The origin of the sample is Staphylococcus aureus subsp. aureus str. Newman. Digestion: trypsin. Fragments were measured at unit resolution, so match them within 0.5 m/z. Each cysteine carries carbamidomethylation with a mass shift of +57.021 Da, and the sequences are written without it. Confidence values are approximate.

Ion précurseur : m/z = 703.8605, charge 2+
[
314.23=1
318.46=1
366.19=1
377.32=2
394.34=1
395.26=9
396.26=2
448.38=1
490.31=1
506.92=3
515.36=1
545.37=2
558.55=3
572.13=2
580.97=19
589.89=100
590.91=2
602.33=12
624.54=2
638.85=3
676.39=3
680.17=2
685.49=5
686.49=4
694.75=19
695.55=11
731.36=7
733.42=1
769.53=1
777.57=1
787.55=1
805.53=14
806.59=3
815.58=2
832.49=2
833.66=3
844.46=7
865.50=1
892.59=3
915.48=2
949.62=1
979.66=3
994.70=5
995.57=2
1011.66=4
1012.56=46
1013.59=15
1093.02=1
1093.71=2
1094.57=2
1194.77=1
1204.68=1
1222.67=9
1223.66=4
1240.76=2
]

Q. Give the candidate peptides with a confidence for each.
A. LDR(+10)PAIESSNER(+10) (prob. 99%)

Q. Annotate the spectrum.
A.
314.23	y2
395.26	b3
396.26	b3 isotope
506.92	y9++
580.97	y10-H2O++
589.89	y10++
602.33	y5
676.39	b6
694.75	p-H2O++
731.36	y6
805.53	b7
806.59	b7 isotope
844.46	y7
892.59	b8
979.66	b9
1012.56	y9
1013.59	y9 isotope
1093.71	b10
1094.57	b10 isotope
1222.67	b11
1223.66	b11 isotope

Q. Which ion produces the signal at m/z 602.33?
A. The ion y5 accounts for m/z 602.33: the last 5 residues (SSNER), charge 1+.

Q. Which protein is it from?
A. Probable malate:quinone oxidoreductase 2 (mqo2, P65424), residues 40 to 51.

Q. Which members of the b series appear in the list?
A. b3, b6, b7, b8, b9, b10 and b11.